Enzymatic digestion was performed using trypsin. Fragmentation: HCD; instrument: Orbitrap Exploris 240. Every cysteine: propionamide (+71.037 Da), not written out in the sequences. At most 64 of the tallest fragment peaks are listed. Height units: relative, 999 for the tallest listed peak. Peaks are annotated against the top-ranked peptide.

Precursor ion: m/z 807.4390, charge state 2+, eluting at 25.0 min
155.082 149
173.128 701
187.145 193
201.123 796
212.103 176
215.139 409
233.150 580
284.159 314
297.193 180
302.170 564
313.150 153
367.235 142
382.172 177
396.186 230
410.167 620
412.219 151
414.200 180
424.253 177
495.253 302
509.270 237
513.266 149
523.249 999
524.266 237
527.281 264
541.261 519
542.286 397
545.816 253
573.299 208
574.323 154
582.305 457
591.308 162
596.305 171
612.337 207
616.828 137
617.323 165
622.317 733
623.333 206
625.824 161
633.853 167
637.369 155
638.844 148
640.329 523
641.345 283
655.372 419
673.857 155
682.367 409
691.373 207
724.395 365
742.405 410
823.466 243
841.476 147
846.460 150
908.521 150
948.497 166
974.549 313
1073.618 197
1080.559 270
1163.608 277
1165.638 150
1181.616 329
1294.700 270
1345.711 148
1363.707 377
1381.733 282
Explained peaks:
ion	m/z
y2	233.150
y8	846.460
y9	974.549
y10	1073.618
b6	541.261
b7	640.329
b11	1080.559
b12	1181.616
b12++	591.308
b13	1294.700
b14	1381.733
b14++	691.373
y2-H2O	215.139
y3-H2O	302.170
b5-H2O	410.167
b6-H2O	523.249
b7-H2O	622.317
b12-H2O	1163.608
b12-H2O++	582.305
b13-H2O++	638.844
b14-H2O	1363.707
b14-H2O++	682.367
a6	513.266
a7	612.337
int GP	155.082
int LS-CO	173.128
int LS	201.123
int GPG	212.103
int PSQ	313.150
int PGLV	367.235
int PSQT	414.200
int PSQTL	527.281
Shortlist:
* ESGPGLVKPSQTLSLT	high
Matched intensity: 63%; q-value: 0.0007; Precursor neutral mass: 1612.863 Da; Termini: one end was not made by the enzyme